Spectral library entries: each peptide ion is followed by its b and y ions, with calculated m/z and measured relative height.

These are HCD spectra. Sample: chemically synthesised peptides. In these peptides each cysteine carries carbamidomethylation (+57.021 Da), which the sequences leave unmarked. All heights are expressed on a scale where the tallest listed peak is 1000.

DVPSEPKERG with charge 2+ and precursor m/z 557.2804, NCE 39
215.1026/70 b2,
232.1404/60 y2,
293.6690/130 y5(2+),
361.1830/40 y3,
401.7063/130 y7(2+),
450.2327/1000 y8(2+),
489.2780/40 y4,
499.7669/20 y9(2+),
586.3307/930 y5,
715.3734/180 y6,
802.4053/450 y7,
882.4203/40 b8,
899.4581/560 y8

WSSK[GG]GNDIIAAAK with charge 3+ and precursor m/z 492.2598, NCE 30
147.1128/190 y1,
218.1499/200 y2,
237.1577/30 y5(2+),
274.1186/60 b2,
289.1870/230 y3,
360.2242/560 y4,
361.1506/10 b3,
445.1936/50 b7(2+),
473.3082/1000 y5,
557.8144/70 y10(2+),
586.3923/170 y6,
601.3304/70 y11(2+),
644.8464/70 y12(2+),
889.3799/190 b7,
1002.4639/60 b8

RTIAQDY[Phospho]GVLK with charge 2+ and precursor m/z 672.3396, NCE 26
147.1128/650 y1,
258.1561/70 b2,
260.1969/660 y2,
359.2653/20 y3,
371.2401/280 b3,
416.2867/60 y4,
442.2773/120 b4,
464.6999/60 b7(2+),
493.2106/140 b8(2+),
542.7448/60 b9(2+),
570.3358/110 b5,
599.2868/40 b10(2+),
659.3164/780 y5,
685.3628/870 b6,
774.3433/60 y6,
928.3924/70 b7,
973.4390/240 y8,
985.4139/360 b8,
1084.4823/1000 b9,
1086.5231/60 y9,
1187.5708/60 y10,
1197.5664/870 b10

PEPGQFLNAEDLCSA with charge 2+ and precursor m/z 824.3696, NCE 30
177.0870/580 y2,
227.1026/150 b2,
337.1176/830 y3,
381.1768/60 b4,
450.2017/150 y4,
509.2354/510 b5,
565.2286/60 y5,
656.3038/490 b6,
694.2712/40 y6,
769.3879/790 b7,
879.3513/70 y8,
883.4308/450 b8,
954.4680/310 b9,
1083.5105/330 b10,
1198.5375/1000 b11,
1311.6216/360 b12,
1471.6522/100 b13

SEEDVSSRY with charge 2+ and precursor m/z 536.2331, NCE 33
182.0812/40 y1,
217.0819/680 b2,
338.1823/30 y2,
346.1245/70 b3,
425.2143/160 y3,
461.1514/130 b4,
512.2463/850 y4,
560.2198/10 b5,
611.3148/510 y5,
726.3417/620 y6,
855.3843/1000 y7,
890.3850/20 b8,
984.4269/20 y8

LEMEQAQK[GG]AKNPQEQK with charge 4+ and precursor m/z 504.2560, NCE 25
147.1128/80 y1,
243.1339/510 b2,
275.1714/60 y2,
315.1663/430 y5(2+),
372.1878/70 y6(2+),
404.2140/60 y3,
532.2725/80 y4,
547.6165/60 y13(3+),
572.2768/220 b9(2+),
591.2967/1000 y14(3+),
592.8228/90 y9(2+),
623.3038/60 b15(3+),
629.3253/430 y5,
634.3109/370 y15(3+),
636.3243/70 b10(2+),
656.8521/160 y10(2+),
692.3706/460 y11(2+),
743.3682/150 y6,
756.3999/350 y12(2+),
820.9212/370 y13(2+)

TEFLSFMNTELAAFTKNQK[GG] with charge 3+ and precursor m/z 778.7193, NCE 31
231.0975/1000 b2,
261.1557/120 y1,
378.1660/520 b3,
389.2143/150 y2,
440.2378/30 y6(2+),
491.2500/50 b4,
578.2820/50 b5,
631.3522/130 y4,
732.3999/380 y5,
739.8835/90 y12(2+),
805.4037/140 y13(2+),
878.9380/90 y14(2+),
879.4683/540 y6,
922.4540/260 y15(2+),
950.5054/520 y7,
978.9960/140 y16(2+),
1021.5425/520 y8,
1052.5303/120 y17(2+),
1134.6266/290 y9,
1200.5242/40 b10,
1263.6692/120 y10,
1364.7168/110 y11,
1478.7598/60 y12